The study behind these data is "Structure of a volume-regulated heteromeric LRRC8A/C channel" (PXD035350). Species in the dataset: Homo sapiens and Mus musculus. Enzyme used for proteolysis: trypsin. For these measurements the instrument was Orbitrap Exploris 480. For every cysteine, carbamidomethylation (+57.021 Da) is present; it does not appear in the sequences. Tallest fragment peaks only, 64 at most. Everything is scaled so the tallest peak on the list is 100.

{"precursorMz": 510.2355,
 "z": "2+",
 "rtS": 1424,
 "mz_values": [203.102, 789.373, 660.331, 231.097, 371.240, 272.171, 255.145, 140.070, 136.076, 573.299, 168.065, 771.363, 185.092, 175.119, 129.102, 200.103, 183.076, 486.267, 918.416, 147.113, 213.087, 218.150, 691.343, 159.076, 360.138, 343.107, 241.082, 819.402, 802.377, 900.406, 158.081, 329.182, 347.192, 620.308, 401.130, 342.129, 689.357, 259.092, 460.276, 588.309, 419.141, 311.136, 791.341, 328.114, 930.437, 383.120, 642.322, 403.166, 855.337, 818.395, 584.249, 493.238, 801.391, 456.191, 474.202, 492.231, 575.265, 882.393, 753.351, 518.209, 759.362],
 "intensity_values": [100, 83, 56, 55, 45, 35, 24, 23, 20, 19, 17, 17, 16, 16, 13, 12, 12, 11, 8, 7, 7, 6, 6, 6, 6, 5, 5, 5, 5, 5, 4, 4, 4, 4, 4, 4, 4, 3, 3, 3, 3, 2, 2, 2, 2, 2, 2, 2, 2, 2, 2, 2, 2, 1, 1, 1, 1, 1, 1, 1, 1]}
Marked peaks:
| m/z | ion |
|---|---|
| 175.119 | y1+ |
| 272.171 | y2+ |
| 371.240 | y3+ |
| 486.267 | y4+ |
| 573.299 | y5+ |
| 660.331 | y6+ |
| 789.373 | y7+ |
| 918.416 | y8+ |
| 231.097 | b2+ |
| 360.138 | b3+ |
| 255.145 | y2-NH3+ |
| 642.322 | y6-H2O+ |
| 771.363 | y7-H2O+ |
| 900.406 | y8-H2O+ |
| 213.087 | b2-H2O+ |
| 342.129 | b3-H2O+ |
| 203.102 | a2+ |
| 241.082 | int. EE-H2O |
| 259.092 | int. EE |
| 419.141 | int. ESSD |
Candidates, best first: {"TEESSDVPR": "very strong, 99%"}
Modifications: none
Formula: C40H66N12O19
Mass error: -0.3 ppm
Matched intensity: 70%
Bonds covered: 8 of 8
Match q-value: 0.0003
Residues whose order the peaks leave open: none
Probable second peptide in the scan: AQQACIEAK, 2+, precursor 509.75. Ions: y1+ 147.113, b2+ 200.103, y2+ 218.150, y3+ 347.192, y4+ 460.276, y5+ 620.308, y6+ 691.343, y7+ 819.402